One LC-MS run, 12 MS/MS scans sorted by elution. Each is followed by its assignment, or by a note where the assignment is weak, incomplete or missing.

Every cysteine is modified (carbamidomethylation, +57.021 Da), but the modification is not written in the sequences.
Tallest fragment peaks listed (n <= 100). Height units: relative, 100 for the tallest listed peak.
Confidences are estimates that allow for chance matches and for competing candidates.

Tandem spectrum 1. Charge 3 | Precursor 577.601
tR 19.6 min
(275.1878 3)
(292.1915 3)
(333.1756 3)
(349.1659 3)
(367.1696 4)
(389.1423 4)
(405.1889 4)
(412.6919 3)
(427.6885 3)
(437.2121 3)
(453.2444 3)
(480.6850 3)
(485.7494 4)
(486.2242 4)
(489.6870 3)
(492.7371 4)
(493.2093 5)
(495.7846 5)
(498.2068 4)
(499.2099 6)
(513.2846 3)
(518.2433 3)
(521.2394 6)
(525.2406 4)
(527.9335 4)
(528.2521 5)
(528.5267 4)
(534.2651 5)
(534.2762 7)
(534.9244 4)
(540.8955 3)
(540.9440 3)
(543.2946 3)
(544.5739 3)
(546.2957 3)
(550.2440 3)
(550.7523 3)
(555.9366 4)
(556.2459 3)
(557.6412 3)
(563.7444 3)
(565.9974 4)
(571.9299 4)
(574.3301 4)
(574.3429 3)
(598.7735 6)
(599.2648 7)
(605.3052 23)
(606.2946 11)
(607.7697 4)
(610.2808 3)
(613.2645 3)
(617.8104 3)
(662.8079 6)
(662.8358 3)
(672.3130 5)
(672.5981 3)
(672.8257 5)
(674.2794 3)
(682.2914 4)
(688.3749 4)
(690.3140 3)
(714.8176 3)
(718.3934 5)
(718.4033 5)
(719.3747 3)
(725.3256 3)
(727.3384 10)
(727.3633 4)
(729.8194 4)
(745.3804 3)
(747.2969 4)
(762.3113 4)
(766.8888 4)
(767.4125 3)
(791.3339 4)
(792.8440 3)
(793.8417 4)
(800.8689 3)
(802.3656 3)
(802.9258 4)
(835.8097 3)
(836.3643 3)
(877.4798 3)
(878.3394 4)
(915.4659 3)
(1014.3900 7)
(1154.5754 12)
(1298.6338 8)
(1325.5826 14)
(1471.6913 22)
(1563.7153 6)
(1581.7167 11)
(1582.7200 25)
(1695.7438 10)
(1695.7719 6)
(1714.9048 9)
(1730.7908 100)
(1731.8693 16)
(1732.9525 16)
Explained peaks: y4 at 534.2651, y5 +A at 605.3052, y6 +L at 718.3934, y8++ +DH at 485.7494, y10++ +ED at 607.7697, y12 +Q(deam)K at 1471.6913, b3 +MQQ(deam) at 389.1423, b9++ at 563.7444, b10++ +A at 599.2648, b11 +Q at 1325.5826, b13++ +MQ at 792.8440, y10-H2O++ at 598.7735, y11-H2O++ at 662.8079, y12-H2O++ at 727.3384, y13-H2O at 1581.7167, y13-NH3 at 1582.7200, b8-H2O++ at 498.2068, p-NH3+++ at 571.9299, p at 1730.7908, internal-DHLA at 437.2121
Putative peptide: MQQ(deam)KEDDHLAQMQK
Posterior probability: 0.75
Other candidates: MQ(deam)QKEDDHLAQMQK (confidence 0.20)
The site of the modification is ambiguous.
Measured neutral mass: 1729.781 Da

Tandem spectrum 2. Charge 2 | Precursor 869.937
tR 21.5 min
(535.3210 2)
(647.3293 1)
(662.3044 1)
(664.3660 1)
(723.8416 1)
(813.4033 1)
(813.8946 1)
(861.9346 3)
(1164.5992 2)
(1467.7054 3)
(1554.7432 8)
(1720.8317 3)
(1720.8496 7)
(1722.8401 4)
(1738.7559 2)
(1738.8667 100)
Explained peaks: y4 at 535.3210, y5 +Q(deam) at 664.3660, y10 at 1164.5992, y11++ +E at 647.3293, y13 +SS at 1467.7054, y14 +S at 1554.7432, y15++ +A at 813.4033, b14-H2O++ at 723.8416, p at 1738.8667
Putative peptide: LASSSENSNGKQ(deam)FIQK
Posterior probability: 0.70
Other candidates: LASSSENSN(deam)GKQFIQK (confidence 0.10); LASSSENSNGKQFIQ(deam)K (confidence 0.05)
The site of the modification is ambiguous.
Measured neutral mass: 1737.859 Da

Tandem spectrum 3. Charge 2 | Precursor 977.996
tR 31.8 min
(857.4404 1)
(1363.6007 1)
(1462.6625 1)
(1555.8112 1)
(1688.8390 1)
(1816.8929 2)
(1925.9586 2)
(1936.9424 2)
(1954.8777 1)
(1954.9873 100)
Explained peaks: y14 at 1555.8112, b8 at 857.4404, p at 1954.9873
Putative peptide: LGNN(deam)LKSESIDIHDVSGR
Posterior probability: 0.30
Other candidates: LGN(deam)NLKSESIDIHDVSGR (confidence 0.25)
The site of the modification is ambiguous.
Measured neutral mass: 1953.977 Da

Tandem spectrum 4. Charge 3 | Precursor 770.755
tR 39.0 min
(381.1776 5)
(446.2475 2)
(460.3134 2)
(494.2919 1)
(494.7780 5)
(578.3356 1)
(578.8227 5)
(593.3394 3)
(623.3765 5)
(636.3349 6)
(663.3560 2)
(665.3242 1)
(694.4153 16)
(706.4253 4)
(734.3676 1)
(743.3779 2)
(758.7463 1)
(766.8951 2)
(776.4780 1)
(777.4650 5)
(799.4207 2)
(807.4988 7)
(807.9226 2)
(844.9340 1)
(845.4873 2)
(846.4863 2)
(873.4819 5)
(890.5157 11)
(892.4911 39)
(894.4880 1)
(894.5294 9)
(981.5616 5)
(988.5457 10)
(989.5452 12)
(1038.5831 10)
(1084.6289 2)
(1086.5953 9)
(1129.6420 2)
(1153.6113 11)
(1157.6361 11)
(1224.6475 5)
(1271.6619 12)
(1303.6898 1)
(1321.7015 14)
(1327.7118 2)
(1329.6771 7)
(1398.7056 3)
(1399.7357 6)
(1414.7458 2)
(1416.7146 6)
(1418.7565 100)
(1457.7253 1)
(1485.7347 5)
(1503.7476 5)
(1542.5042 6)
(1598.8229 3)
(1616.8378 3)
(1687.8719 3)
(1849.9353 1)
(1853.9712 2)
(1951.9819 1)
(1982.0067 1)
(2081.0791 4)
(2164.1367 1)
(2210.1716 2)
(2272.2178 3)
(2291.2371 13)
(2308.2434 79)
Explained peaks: y4 at 460.3134, y5 +Y at 623.3765, y6 +A at 694.4153, y7 +I at 807.4988, y8 +S at 894.5294, y9 +S at 981.5616, y10 +G at 1038.5831, y11 +D at 1153.6113, y12 +A at 1224.6475, y13 +P at 1321.7015, y14 +P at 1418.7565, b5 at 593.3394, b6 +I at 706.4253, b7 +A at 777.4650, b8 +N(deam) at 892.4911, b9 +P at 989.5452, b10 +P at 1086.5953, b11 +A at 1157.6361, b13 +DG at 1329.6771, b14 +S at 1416.7146, b15 +S at 1503.7476, b16 +I at 1616.8378, b17 +A at 1687.8719, b19 +YT at 1951.9819, b21 +LV at 2164.1367, y13-H2O at 1303.6898, b14-H2O at 1398.7056, b15-H2O at 1485.7347, b15-H2O++ at 743.3779, b16-H2O at 1598.8229, a11 at 1129.6420, internal-AN(deam)PP at 381.1776
Putative peptide: VKVQ(deam)HIAN(deam)PPADGSSIAYTLVK
Posterior probability: 0.60
Measured neutral mass: 2309.243 Da

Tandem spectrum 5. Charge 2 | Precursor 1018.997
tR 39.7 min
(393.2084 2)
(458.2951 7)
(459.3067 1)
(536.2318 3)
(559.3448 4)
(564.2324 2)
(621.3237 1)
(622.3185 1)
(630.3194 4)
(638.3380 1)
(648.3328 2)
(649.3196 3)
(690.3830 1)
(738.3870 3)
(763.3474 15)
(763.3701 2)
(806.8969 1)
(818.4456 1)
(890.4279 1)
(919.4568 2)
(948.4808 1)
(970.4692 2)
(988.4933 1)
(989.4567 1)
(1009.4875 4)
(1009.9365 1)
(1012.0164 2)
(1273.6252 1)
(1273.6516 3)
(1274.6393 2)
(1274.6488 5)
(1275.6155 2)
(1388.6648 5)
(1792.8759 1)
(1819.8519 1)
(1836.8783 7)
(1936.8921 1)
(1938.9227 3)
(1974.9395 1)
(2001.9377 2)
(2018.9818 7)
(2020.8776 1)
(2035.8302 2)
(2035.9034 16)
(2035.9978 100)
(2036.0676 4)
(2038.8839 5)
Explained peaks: y4 at 458.2951, y5 +T at 559.3448, y6 +M at 690.3830, y7 +Q at 818.4456, y11 at 1273.6516, y12 +D at 1388.6648, y15++ +YN(deam)I at 890.4279, y16 +G at 1836.8783, b5 at 536.2318, b6 +I at 649.3196, b9 +DPQ at 989.4567, y16-NH3 at 1819.8519, a6 at 621.3237
Putative peptide: TVGYN(deam)IDPQTEQMTPITK
Posterior probability: 0.85
Other candidates: TVGYNIDPQ(deam)TEQMTPITK (confidence 0.10)
The site of the modification is ambiguous.
Molecular formula: C88H141N21O32S | Theoretical neutral mass: 2035.9772 Da | Source protein: Uncharacterized protein (D1632_10705, A0A3M7LBD7) | Protein positions: 33-50 | Taxon: Chryseobacterium nematophagum | Measured neutral mass: 2035.979 Da

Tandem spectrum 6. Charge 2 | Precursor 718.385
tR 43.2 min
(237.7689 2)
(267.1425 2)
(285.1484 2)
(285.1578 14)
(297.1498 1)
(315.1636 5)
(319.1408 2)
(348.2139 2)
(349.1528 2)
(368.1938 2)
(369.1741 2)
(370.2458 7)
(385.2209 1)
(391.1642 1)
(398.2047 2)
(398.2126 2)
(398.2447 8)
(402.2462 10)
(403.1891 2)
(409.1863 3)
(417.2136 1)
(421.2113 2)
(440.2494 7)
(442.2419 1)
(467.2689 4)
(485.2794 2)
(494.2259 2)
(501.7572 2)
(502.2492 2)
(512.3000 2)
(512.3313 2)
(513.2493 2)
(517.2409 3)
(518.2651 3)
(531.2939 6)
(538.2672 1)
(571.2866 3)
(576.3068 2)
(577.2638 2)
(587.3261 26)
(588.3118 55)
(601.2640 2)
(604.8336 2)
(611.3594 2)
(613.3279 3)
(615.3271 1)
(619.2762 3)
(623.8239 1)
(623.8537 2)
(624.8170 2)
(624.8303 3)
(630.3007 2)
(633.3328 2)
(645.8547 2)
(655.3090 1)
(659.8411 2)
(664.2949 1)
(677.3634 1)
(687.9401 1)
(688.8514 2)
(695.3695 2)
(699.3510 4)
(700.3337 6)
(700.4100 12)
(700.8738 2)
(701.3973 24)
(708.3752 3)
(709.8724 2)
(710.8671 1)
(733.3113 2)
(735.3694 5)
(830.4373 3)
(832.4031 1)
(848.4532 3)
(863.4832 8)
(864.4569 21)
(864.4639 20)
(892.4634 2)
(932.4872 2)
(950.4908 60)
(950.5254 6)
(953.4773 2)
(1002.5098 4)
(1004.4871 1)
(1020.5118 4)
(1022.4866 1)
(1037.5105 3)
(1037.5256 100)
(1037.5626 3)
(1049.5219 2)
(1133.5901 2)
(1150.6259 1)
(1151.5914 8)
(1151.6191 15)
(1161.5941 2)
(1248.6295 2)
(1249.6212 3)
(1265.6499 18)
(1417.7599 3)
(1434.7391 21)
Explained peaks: y3 +NIR at 402.2462, y4 +Q(deam) at 531.2939, y5 +G at 588.3118, y6 +I at 701.3973, y7 +Y at 864.4569, y10 +LSS at 1151.6191, y10++ at 576.3068, y11 +N at 1265.6499, y11++ at 633.3328, b3 +AVN at 285.1578, b4 +L at 398.2447, b5 +S at 485.2794, b7 +SY at 735.3694, b8 +I at 848.4532, y3-NH3 at 385.2209, y5-NH3 at 571.2866, y9-H2O at 1020.5118, y10-H2O at 1133.5901, y11-NH3 at 1248.6295, y11-NH3++ at 624.8170, b3-H2O at 267.1425, b5-H2O at 467.2689, b8-H2O at 830.4373, a4 at 370.2458, p-NH3++ at 709.8724, internal-SYIG at 421.2113
Putative peptide: AVNLSSYIGQ(deam)NIR
Posterior probability: 0.98
Molecular formula: C62H102N18O21 | Theoretical neutral mass: 1434.7467 Da | Measured neutral mass: 1434.755 Da

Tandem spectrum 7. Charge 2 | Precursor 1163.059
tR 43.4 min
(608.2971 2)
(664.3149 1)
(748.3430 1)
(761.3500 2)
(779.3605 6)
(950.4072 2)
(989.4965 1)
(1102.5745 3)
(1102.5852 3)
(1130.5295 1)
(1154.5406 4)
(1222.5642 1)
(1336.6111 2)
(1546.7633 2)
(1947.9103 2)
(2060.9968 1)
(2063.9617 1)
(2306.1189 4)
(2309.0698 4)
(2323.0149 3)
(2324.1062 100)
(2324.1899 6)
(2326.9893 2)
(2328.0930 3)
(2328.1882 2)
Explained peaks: y7 at 748.3430, y9 +N(deam)S at 950.4072, y13 at 1336.6111, y15 +PL at 1546.7633, y19 at 1947.9103, y20 +I at 2060.9968, b5 at 608.2971, b7 +GN at 779.3605, b9 +PL at 989.4965, b10 +I at 1102.5745, b7-H2O at 761.3500, p-NH3++ at 1154.5406
Putative peptide: TYIETGNPLISSVN(deam)SSDADNVK
Posterior probability: 0.80
Other candidates: TYIETGNPLISSVNSSDADN(deam)VK (confidence 0.05)
The site of the modification is ambiguous.
Source protein: Uncharacterized protein (D1632_13200, A0A3M7L9A7) | Protein positions: 144-165 | Taxon: Chryseobacterium nematophagum | Measured neutral mass: 2324.103 Da

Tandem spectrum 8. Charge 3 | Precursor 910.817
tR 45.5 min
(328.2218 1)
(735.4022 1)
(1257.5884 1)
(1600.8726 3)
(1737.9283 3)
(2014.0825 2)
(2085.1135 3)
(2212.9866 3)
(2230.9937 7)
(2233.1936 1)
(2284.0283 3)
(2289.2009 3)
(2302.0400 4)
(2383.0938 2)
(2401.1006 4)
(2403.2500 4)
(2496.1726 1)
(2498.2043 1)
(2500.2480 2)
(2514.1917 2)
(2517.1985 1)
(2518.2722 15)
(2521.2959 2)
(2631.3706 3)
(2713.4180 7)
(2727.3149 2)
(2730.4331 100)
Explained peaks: y6 at 735.4022, y14 at 1600.8726, y15 +H at 1737.9283, y17 +IY at 2014.0825, y18 +A at 2085.1135, y20 +GF at 2289.2009, y21 +N at 2403.2500, y22 +D at 2518.2722, y23 +I at 2631.3706, y3-NH3 at 328.2218, y22-H2O at 2500.2480, p at 2730.4331
Putative peptide: VIDNGFAIYHGPINQ(deam)NLKFENVVK
Posterior probability: 0.35
Other candidates: VIDNGFAIYHGPINQN(deam)LKFENVVK (confidence 0.25); VIDNGFAIYHGPIN(deam)QNLKFENVVK (confidence 0.25)
The site of the modification is ambiguous.
Source protein: 1-phosphatidylinositol phosphodiesterase (D1632_04085, A0A3M7LGE2) | Protein positions: 110-133 | Taxon: Chryseobacterium nematophagum | Measured neutral mass: 2729.429 Da

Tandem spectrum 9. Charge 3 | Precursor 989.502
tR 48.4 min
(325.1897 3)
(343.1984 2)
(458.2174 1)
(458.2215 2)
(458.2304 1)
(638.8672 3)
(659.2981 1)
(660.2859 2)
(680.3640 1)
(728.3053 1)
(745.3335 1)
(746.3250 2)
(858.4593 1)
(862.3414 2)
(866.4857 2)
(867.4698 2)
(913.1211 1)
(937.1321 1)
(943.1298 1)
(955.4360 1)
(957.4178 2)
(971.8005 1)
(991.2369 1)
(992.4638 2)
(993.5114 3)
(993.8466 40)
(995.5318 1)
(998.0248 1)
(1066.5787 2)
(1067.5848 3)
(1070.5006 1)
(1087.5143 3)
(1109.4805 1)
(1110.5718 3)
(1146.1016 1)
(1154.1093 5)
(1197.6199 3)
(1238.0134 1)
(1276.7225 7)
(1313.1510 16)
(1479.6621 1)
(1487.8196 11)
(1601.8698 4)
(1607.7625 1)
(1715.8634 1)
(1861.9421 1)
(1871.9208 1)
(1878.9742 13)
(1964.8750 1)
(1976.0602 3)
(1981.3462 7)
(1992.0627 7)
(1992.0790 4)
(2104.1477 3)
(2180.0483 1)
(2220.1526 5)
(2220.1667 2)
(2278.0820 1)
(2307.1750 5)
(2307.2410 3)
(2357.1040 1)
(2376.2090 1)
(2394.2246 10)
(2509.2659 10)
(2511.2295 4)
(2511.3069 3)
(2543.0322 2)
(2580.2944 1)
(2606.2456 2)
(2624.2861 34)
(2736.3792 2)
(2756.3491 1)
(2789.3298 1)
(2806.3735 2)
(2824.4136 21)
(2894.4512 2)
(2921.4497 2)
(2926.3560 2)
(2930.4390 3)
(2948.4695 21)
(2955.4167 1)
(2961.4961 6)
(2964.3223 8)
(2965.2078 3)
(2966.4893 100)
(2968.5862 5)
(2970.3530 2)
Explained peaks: y8 at 866.4857, y10 +SL at 1066.5787, y12 +PI at 1276.7225, y12++ at 638.8672, y14 +PN at 1487.8196, y15 +N at 1601.8698, y16++ +N at 858.4593, y17 +Y at 1878.9742, y18 +I at 1992.0627, y20 +DL at 2220.1667, y20++ at 1110.5718, y21 +S at 2307.1750, y21++ at 1154.1093, y22 +S at 2394.2246, y22++ at 1197.6199, y23 +N(deam) at 2509.2659, y24 +D at 2624.2861, y26 +SI at 2824.4136, b4 at 343.1984, b5 +D at 458.2215, b7 +N(deam)S at 660.2859, b9 +SD at 862.3414, b14 at 1479.6621, y17-NH3 at 1861.9421, y22-H2O at 2376.2090, y24-H2O at 2606.2456, y26-H2O at 2806.3735, b4-H2O at 325.1897, b10-H2O at 957.4178, b11-H2O at 1070.5006, p at 2966.4893
Putative peptide: AASIDN(deam)SSDLIYNNPNPISLNFTAASKK
Posterior probability: 0.95
Molecular formula: C129H204N34O46 | Theoretical neutral mass: 2965.4669 Da | Source protein: Uncharacterized protein (D1632_11755, A0A3M7L6F0) | Protein positions: 39-66 | Taxon: Chryseobacterium nematophagum | Measured neutral mass: 2965.484 Da

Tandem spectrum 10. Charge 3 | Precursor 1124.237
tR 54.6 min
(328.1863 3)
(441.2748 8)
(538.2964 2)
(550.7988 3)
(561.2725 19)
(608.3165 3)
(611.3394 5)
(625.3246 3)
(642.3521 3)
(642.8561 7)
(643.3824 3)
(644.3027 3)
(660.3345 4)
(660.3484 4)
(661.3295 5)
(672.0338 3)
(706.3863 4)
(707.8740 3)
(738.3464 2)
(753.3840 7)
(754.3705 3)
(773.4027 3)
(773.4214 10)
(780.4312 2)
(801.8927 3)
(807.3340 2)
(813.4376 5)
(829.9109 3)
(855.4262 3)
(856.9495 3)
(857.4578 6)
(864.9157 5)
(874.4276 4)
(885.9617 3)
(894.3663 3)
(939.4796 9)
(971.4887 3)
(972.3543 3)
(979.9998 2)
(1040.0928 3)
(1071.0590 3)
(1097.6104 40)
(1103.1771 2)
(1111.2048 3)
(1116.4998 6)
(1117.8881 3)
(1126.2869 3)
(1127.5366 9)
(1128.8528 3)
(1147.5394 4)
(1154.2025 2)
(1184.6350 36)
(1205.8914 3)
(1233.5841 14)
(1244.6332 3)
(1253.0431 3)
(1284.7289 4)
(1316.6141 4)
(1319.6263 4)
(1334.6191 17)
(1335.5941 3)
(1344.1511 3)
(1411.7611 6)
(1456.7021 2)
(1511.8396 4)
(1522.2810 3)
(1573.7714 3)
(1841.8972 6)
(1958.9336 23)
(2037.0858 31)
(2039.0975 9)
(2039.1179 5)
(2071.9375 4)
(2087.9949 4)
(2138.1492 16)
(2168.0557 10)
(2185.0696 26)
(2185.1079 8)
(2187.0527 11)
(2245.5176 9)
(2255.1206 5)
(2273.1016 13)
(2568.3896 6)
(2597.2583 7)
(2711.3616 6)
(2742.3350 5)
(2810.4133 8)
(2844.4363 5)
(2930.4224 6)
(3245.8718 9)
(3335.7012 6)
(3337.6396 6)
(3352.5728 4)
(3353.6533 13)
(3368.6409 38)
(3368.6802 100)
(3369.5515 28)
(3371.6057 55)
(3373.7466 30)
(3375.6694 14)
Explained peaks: y5 at 561.2725, y6 +V at 660.3484, y7 +L at 773.4214, y10 +PNL at 1097.6104, y11 +S at 1184.6350, y12++ +V at 642.3521, y13 +Q at 1411.7611, y13++ at 706.3863, y15++ +N(deam)V at 813.4376, y16++ +S at 856.9495, y19 +PNI at 2037.0858, y20 +T at 2138.1492, y26 at 2742.3350, y28 +ST at 2930.4224, y29++ +I at 1522.2810, b3 +DVL at 328.1863, b4 +I at 441.2748, b8 at 773.4027, b12 at 1233.5841, b13 +T at 1334.6191, b20 at 2087.9949, b21 +V at 2187.0527, b26 at 2711.3616, b27 +V at 2810.4133, y28-H2O++ at 1456.7021, b6-H2O at 611.3394, b11-H2O at 1116.4998, b13-H2O at 1316.6141, y16++ isotope at 857.4578
Putative peptide: DVLISTGSNSCVTPNISN(deam)VQVSPNLLVSNANR
Posterior probability: 0.75
Other candidates: DVLISTGSNSCVTPNISNVQ(deam)VSPNLLVSNANR (confidence 0.05)
The site of the modification is ambiguous.
Measured neutral mass: 3369.689 Da

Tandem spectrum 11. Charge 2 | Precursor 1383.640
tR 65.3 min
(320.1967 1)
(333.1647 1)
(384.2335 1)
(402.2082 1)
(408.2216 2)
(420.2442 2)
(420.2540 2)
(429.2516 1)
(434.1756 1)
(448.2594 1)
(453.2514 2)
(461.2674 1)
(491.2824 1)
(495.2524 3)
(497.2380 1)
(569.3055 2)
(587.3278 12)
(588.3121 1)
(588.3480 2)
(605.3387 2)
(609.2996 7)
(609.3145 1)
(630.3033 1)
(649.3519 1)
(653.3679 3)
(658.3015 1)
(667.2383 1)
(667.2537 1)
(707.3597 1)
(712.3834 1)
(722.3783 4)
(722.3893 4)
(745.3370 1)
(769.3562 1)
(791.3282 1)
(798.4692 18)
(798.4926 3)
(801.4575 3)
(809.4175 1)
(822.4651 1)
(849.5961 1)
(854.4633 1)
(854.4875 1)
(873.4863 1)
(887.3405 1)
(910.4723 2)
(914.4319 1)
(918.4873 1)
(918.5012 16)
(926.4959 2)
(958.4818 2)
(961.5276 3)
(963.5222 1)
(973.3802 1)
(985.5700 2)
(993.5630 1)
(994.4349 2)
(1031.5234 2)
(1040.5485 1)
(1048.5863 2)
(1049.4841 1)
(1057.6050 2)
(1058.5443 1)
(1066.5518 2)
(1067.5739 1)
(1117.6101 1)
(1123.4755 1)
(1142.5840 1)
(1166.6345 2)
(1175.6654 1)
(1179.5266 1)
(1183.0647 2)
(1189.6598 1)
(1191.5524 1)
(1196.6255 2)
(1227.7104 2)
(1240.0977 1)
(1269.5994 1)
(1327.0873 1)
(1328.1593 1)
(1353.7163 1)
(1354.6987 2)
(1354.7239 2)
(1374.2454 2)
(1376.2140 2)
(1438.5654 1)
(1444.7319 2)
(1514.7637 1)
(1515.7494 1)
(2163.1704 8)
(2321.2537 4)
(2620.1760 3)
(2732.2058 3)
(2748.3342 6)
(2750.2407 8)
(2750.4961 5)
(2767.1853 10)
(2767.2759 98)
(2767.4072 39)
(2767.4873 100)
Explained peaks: y3 +NFK at 408.2216, y4 +S at 495.2524, y5 +N at 609.2996, y6 +I at 722.3783, y8 +PV at 918.5012, y10 +TF at 1166.6345, y12 +N(deam)Y at 1444.7319, y13 +A at 1515.7494, y20++ at 1191.5524, y22++ +GV at 1269.5994, b6 at 658.3015, b23 at 2620.1760, b8-NH3 at 887.3405, a6 at 630.3033
Putative peptide: NNGVCIMDFAEAN(deam)YTFPVINSNFK
Posterior probability: 0.65
Other candidates: NNGVCIMDFAEANYTFPVINSNFK picked at isotope +1 (confidence 0.10)
The 1 Da shift has two readings: isotope or deamidation.
Measured neutral mass: 2765.265 Da

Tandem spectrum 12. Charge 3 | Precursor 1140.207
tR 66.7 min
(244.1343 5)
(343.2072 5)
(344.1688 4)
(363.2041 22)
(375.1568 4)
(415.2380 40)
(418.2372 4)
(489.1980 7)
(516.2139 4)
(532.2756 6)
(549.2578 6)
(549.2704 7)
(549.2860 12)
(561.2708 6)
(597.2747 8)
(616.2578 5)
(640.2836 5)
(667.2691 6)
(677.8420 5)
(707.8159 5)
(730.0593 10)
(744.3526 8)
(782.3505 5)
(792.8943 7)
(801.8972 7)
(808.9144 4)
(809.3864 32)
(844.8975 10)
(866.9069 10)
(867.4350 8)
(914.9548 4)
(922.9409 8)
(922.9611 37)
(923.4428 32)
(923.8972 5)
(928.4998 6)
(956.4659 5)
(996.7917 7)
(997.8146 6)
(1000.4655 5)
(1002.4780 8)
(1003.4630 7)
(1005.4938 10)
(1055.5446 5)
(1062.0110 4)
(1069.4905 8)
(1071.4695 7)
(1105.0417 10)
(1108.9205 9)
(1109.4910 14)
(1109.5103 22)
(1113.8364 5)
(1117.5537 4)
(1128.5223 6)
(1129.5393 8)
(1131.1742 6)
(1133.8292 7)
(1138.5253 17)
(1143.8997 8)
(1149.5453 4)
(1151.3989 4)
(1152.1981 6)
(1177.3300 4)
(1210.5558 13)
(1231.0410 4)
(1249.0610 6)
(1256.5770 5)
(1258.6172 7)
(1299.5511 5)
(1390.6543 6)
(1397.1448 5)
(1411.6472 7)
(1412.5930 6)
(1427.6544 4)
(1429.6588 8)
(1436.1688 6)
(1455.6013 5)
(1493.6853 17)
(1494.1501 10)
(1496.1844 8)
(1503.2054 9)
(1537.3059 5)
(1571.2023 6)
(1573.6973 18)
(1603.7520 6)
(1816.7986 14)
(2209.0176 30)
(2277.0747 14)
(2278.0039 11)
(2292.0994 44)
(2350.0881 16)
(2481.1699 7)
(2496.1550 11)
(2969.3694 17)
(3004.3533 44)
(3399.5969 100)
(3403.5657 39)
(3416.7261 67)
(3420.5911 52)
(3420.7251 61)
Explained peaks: y3 +TSR at 363.2041, y4 +W at 549.2704, y6 +PY at 809.3864, y7 +N at 923.4428, y9 +GE at 1109.5103, y10 +T at 1210.5558, y12 +NS at 1411.6472, y15 +ELY at 1816.7986, y20 at 2350.0881, y27 at 3004.3533, b4 at 415.2380, b10 at 956.4659, b21 at 2209.0176, b24 +TGE at 2496.1550, y10-NH3++ at 597.2747, y11-H2O++ at 640.2836, y17-NH3++ at 1000.4655, y27-H2O++ at 1493.6853, y27-NH3++ at 1494.1501, b22-H2O at 2292.0994
Putative peptide: VMLAPN(deam)GGNTIADFTVELYNSTGENPYWTSR
Posterior probability: 0.45
Other candidates: VMLAPNGGN(deam)TIADFTVELYNSTGENPYWTSR (confidence 0.45)
The site of the modification is ambiguous.
Source protein: T9SS C-terminal target domain-containing protein (D1632_11970, A0A3M7L6I6) | Protein positions: 125-155 | Taxon: Chryseobacterium nematophagum | Measured neutral mass: 3417.599 Da

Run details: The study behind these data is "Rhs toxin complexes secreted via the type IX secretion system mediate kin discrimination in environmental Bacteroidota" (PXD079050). This sample is of Chryseobacterium nematophagum origin. Recorded for this sample: material: culture supernatant (secreted proteins); genotype: wild type; time: overnight culture; extract: TCA precipitation. Digestion: trypsin. MS/MS acquired on timsTOF HT.